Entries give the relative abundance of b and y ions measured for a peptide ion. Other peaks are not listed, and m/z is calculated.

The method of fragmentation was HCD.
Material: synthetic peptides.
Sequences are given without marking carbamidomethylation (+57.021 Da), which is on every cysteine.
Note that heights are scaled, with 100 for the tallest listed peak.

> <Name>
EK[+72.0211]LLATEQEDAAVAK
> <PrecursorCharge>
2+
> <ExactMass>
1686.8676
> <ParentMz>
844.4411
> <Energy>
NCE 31
            ProductMz    Relative intensity            annotation
              147.113                    17                    y1
              218.150                    22                    y2
              317.218                    16                    y3
              330.166                   100                    b2
              388.255                    15                    y4
              416.214                     4                  y8^2
              443.250                    58                    b3
              459.293                    21                    y5
              480.735                     3                  y9^2
              556.334                    24                    b4
              574.320                     5                    y6
              615.298                     9                 b10^2
              623.320                     5                 y12^2
              627.371                     9                    b5
              650.817                     1                 b11^2
              686.336                     3                 b12^2
              703.362                    14                    y7
              771.388                     1                 b14^2
              779.920                     1                 y14^2
              831.421                    12                    y8
              960.463                    22                    y9
             1061.511                    58                   y10
             1114.563                     6                    b9
             1132.548                    75                   y11
             1245.632                    38                   y12
             1300.627                     2                   b11
             1358.716                    17                   y13
$$$$

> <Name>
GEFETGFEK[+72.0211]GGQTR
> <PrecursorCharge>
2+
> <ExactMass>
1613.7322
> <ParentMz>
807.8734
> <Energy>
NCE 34
            ProductMz    Relative intensity            annotation
              175.119                    19                    y1
              187.071                    26                    b2
              276.167                     7                    y2
              334.140                    20                    b3
              404.225                     3                    y3
              461.247                    12                    y4
              463.182                     4                    b4
              497.751                     1                  y8^2
              518.268                    61                    y5
              564.230                     3                    b5
              576.786                     2                 y10^2
              621.251                     2                    b6
              718.384                    48                    y6
              847.427                    48                    y7
              994.495                    39                    y8
             1051.517                   100                    y9
             1152.564                    93                   y10
             1281.607                    25                   y11
             1428.675                     8                   y12
$$$$

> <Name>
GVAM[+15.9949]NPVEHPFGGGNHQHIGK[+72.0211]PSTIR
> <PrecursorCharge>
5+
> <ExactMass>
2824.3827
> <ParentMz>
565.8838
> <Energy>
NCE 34
            ProductMz    Relative intensity            annotation
              157.097                    77                    b2
              175.119                    17                    y1
              228.134                    41                    b3
              287.171                    20                  y5^2
              288.203                     5                    y2
              389.251                     8                    y3
              476.283                    12                    y4
              540.812                    24                  y9^2
              573.336                    99                    y5
              604.841                     7                 y10^2
              625.659                     4                 y17^3
              628.285                     2                 b18^3
              671.345                     5                 y18^3
              714.359                     6                 y19^3
              747.382                     5                 y20^3
              773.452                     8                    y6
              779.733                    22                 y21^3
              815.924                     7                 y15^2
              817.747                     8                 y22^3
              830.473                   100                    y7
              884.431                     7                 b25^3
              889.458                     9                 y16^2
              937.985                    29                 y17^2
              943.557                    40                    y8
             1006.514                     2                 y18^2
             1071.035                     4                 y19^2
             1080.616                    45                    y9
             1208.675                    17                   y10
$$$$

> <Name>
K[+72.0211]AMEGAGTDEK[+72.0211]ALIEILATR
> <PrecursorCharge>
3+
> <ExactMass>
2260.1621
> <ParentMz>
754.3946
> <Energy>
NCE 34
            ProductMz    Relative intensity            annotation
              175.119                    23                    y1
              272.160                    10                    b2
              276.167                    13                    y2
              347.204                    41                    y3
              403.201                    16                    b3
              460.288                    29                    y4
              532.244                    10                    b4
              573.372                    44                    y5
              589.265                     4                    b5
              631.782                    10                 b11^2
              660.302                    13                    b6
              667.301                     9                 b12^2
              702.414                   100                    y6
              717.324                     4                    b7
              815.499                    91                    y7
              818.371                     6                    b8
              928.583                    67                    y8
              933.398                    12                    b9
              999.620                    63                    y9
             1062.441                    24                   b10
             1199.736                    10                   y10
             1262.557                     6                   b11
             1328.778                     3                   y11
             1333.594                    16                   b12
             1446.678                     6                   b13
$$$$

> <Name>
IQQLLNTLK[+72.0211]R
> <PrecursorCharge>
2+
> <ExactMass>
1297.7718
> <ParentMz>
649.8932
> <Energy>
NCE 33
            ProductMz    Relative intensity            annotation
              175.119                    28                    y1
              242.150                    45                    b2
              370.208                    26                    b3
              375.235                     9                    y2
              483.293                     9                    b4
              488.319                     9                    y3
              589.367                    18                    y4
              703.410                    49                    y5
              816.494                    64                    y6
              929.578                    53                    y7
             1057.636                   100                    y8
             1185.695                     4                    y9
$$$$

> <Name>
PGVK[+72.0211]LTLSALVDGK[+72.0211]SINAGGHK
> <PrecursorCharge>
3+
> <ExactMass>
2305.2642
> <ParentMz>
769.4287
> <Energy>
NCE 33
            ProductMz    Relative intensity            annotation
              147.113                    13                    y1
              155.081                     9                    b2
              254.150                     9                    b3
              284.172                     4                    y2
              284.179                     4                  b5^2
              334.703                     5                  b6^2
              341.193                     8                    y3
              391.245                     5                  b7^2
              398.215                    24                    y4
              434.761                    11                  b8^2
              454.266                    29                    b4
              469.252                    19                    y5
              492.267                     5                  y9^2
              520.778                     9                 y10^2
              567.350                    33                    b5
              578.291                     8                 y11^2
              583.295                    38                    y6
              627.826                     5                 y12^2
              668.398                    31                    b6
              684.367                     4                 y13^2
              696.379                    20                    y7
              781.482                    25                    b7
              783.411                    76                    y8
              868.514                    23                    b8
              939.551                    41                    b9
              983.527                    15                    y9
              983.546                    15                 b19^2
             1040.548                    56                   y10
             1052.635                    21                   b10
             1151.703                     6                   b11
             1155.575                   100                   y11
             1254.644                    37                   y12
             1266.730                     5                   b12
             1323.752                     5                   b13
             1367.728                     6                   y13
$$$$

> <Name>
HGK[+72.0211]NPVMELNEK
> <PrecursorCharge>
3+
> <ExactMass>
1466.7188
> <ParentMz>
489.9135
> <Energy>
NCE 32
            ProductMz    Relative intensity            annotation
              147.113                    11                    y1
              195.088                     8                    b2
              198.106                     1                  b3^2
              255.127                    17                  b4^2
              276.155                    10                    y2
              303.653                    11                  b5^2
              353.188                     2                  b6^2
              382.186                     3                  y6^2
              390.198                    11                    y3
              395.204                     6                    b3
              480.247                     1                  y8^2
              483.229                     1                  b8^2
              503.282                    11                    y4
              509.247                   100                    b4
              537.268                     1                  y9^2
              606.299                     3                    b5
              632.325                    12                    y5
              637.326                     1                 y10^2
              665.837                     1                 y11^2
              705.368                     7                    b6
              763.365                    63                    y6
              836.408                     2                    b7
              862.434                     2                    y7
              959.487                     1                    y8
              965.451                     1                    b8
             1078.535                     1                    b9
$$$$

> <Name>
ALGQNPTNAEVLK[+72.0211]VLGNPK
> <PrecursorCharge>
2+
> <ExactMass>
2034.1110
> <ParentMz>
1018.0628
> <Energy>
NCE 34
            ProductMz    Relative intensity            annotation
              147.113                    16                    y1
              185.128                    41                    b2
              242.150                     5                    b3
              244.166                    58                    y2
              358.208                    17                    y3
              370.208                    16                    b4
              415.230                    47                    y4
              484.251                    24                    b5
              528.314                    60                    y5
              581.304                     4                    b6
              627.382                    42                    y6
              776.441                    11                 y14^2
              827.499                    37                    y7
              896.484                    10                 b17^2
              940.583                    50                    y8
             1039.651                    35                    y9
             1095.543                    52                   b11
             1168.694                    40                   y10
             1239.731                    34                   y11
             1353.774                    30                   y12
             1454.821                    16                   y13
             1551.874                   100                   y14
             1665.917                    16                   y15
$$$$